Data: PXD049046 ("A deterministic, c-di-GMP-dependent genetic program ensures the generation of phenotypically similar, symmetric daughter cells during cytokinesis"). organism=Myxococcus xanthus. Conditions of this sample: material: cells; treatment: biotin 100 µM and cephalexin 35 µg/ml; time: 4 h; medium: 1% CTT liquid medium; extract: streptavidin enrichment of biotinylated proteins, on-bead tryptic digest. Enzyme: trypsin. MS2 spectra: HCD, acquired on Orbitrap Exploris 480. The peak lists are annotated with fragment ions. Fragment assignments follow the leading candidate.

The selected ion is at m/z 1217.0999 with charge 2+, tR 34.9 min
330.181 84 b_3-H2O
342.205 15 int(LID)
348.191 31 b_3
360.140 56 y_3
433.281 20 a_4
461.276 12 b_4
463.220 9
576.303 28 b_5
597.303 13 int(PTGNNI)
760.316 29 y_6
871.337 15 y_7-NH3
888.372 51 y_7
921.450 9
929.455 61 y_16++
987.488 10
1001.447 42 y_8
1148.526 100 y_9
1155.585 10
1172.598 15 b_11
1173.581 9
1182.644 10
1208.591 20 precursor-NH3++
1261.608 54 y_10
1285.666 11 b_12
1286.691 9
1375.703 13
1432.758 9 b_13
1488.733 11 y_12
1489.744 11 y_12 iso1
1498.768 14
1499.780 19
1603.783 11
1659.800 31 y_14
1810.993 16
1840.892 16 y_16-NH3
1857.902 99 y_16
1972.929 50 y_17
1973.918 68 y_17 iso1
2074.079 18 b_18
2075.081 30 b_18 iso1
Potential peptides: {"FSLIDPTGNNIIFIQRDEPED": "confident"}
Modifications: none; Calculated mass: 2432.1860 Da; Bond coverage: 11 of 20; Source protein: Glyoxalase (BHS09_10515, A0AAE6FY78); Location: 122-142; Species: Myxococcus xanthus; Peptide ends: one end was not made by the enzyme; Stretches of unproven order: F1-L3, P6-T7, G8-N9, N10-I11, R16-E18, P19-D21